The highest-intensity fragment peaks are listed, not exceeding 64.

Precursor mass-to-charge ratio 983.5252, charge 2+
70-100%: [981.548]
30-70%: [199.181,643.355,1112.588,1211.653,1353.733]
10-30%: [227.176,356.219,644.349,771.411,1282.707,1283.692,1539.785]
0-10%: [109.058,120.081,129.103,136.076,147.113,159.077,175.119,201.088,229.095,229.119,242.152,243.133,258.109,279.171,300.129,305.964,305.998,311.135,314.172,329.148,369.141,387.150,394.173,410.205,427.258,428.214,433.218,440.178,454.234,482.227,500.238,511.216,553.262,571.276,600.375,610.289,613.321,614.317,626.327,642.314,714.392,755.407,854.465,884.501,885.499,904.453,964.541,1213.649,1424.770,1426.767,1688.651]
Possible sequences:
1. LIEAN(deam)AAAVMPLGAPIGSNR (0.99)
Chemical formula: C85H144N24O27S
Theoretical neutral mass: 1965.0353 Da
Explained intensity: 72%
Bonds covered: 15 of 19
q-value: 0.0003
From protein: Thiazole synthase (thiG, Q186R1)
Protein positions: 141-160
Taxon: Clostridioides difficile
Neutral mass: 1965.036 Da
Residues the ladder does not order: P15-I16, G17-N19
Fragment annotation:
y(10)	981.548
y(11)	1112.588
a(2)	199.181
y(12)	1211.653
y(14)	1353.733
y(6)	643.355
b(2)	227.176
y(13)	1282.707
y(8)	771.411
y(16)	1539.785
b(3)	356.219
y(4)	433.218
int. AN(deam)A	258.109
int. AN(deam)AA	329.148
int. IEA	314.172
b(4)	427.258
y(1)	175.119
y(15)	1424.770
y(9)	884.501
b(6)	613.321
y(6)-17	626.327
int. EAN(deam)A	387.150
int. IE	243.133
int. AAV	242.152
b(8)	755.407
y(7)	714.392
b(9)	854.465
int. EA	201.088

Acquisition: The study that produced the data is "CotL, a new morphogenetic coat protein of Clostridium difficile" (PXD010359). The sample comes from Clostridioides difficile 630. The sample: strain: 630; material: spores; extract: total spore proteins, urea 8 M. Proteins were cut into peptides with trypsin. MS2 spectra: HCD, acquired on Q Exactive HF.